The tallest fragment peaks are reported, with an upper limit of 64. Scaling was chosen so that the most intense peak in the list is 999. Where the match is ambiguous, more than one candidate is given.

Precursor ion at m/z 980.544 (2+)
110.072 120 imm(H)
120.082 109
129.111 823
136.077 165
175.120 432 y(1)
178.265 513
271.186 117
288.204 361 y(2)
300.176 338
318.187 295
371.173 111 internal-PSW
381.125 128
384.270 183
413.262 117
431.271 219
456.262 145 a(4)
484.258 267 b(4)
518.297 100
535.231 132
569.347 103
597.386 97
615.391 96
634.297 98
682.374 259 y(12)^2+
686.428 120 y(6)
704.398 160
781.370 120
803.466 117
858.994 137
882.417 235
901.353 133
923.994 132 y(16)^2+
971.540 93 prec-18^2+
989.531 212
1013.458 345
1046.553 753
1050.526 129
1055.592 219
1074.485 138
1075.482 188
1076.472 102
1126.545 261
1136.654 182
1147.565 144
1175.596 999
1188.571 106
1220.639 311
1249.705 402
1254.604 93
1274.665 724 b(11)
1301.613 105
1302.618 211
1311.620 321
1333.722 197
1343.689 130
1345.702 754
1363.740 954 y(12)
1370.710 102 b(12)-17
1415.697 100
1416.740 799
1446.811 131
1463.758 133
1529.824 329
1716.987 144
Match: IPSWLPHEQVSLGLDLR (confidence 0.55); else LPSWLPHEQVSLGLDLR (confidence 0.35)

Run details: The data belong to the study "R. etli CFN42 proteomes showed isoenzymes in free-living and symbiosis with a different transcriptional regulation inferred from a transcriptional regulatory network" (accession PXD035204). Taxon: Rhizobium etli CFN 42. Recorded for this sample: strain: CFN42; material: bacteroids from root nodules; setting: symbiosis with Phaseolus vulgaris; time: 18 days post-inoculation. The peptides result from digestion with trypsin. Instrument used: LTQ. Fragmentation used: HCD.